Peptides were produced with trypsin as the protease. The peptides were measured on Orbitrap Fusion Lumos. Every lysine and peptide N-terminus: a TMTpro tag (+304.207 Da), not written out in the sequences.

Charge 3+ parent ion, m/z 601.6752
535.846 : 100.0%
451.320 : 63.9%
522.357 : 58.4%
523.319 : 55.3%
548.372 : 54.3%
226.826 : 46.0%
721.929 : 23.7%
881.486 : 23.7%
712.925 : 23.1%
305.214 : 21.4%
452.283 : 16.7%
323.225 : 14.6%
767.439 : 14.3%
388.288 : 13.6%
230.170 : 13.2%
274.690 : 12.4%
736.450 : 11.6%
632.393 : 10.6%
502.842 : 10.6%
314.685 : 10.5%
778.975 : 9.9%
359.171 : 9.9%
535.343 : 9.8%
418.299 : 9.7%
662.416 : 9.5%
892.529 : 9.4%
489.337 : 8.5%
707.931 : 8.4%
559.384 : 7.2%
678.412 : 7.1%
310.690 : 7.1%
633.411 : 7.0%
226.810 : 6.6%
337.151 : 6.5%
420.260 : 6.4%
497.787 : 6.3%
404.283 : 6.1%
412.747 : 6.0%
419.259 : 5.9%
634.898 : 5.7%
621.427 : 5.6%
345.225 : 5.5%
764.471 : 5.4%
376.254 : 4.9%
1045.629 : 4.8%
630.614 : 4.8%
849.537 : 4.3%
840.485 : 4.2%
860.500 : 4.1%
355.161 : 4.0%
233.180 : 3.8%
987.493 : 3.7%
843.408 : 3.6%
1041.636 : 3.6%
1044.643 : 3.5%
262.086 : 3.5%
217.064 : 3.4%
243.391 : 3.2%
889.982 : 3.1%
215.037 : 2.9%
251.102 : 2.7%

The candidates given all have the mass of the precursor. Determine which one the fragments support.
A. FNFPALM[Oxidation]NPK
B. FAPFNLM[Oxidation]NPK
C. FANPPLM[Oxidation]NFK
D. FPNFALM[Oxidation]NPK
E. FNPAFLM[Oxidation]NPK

The answer is FAPFNLM[Oxidation]NPK, option B.

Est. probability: 0.99
Fragment matches: 274.69 = y2^2; 305.21 = cleaved tag; 359.17 = int PFN; 451.32 = y1; 452.28 = b1; 523.32 = b2; 548.37 = y2; 662.42 = y3; 767.44 = b4; 881.49 = b5